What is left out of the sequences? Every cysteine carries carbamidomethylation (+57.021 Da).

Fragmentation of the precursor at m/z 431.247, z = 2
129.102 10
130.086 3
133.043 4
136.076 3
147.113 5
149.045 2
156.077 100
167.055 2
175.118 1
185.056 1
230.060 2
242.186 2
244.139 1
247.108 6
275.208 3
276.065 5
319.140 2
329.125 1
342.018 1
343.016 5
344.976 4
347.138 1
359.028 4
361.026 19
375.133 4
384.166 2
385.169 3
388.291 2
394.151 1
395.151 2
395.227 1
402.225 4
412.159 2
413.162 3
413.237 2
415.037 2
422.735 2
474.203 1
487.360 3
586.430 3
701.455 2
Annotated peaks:
* 147.11 = y1 +K
* 275.21 = y2 +K
* 388.29 = y3 +L
* 487.36 = y4 +V
* 586.43 = y5 +V
* 701.46 = y6 +D
* 276.07 = b2 +CD
* 375.13 = b3 +V
* 474.20 = b4 +V
* 129.10 = y1-H2O
* 130.09 = y1-NH3
* 133.04 = a1
* 347.14 = a3
* 422.74 = precursor-NH3++
Match: CDVVLKK [0.99]
Mods: only the fixed ones; Calculated monoisotopic mass: 860.4790 Da; Intensity explained: 21%; Bonds covered: 6 of 6

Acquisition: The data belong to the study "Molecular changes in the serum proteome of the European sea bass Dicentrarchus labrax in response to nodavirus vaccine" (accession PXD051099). Sample: Dicentrarchus labrax. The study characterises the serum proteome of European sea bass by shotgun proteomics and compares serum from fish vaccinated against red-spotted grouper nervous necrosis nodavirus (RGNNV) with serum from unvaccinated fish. The sample: material: blood serum. Enzyme used for proteolysis: trypsin. MS instrument: Orbitrap Exploris 480.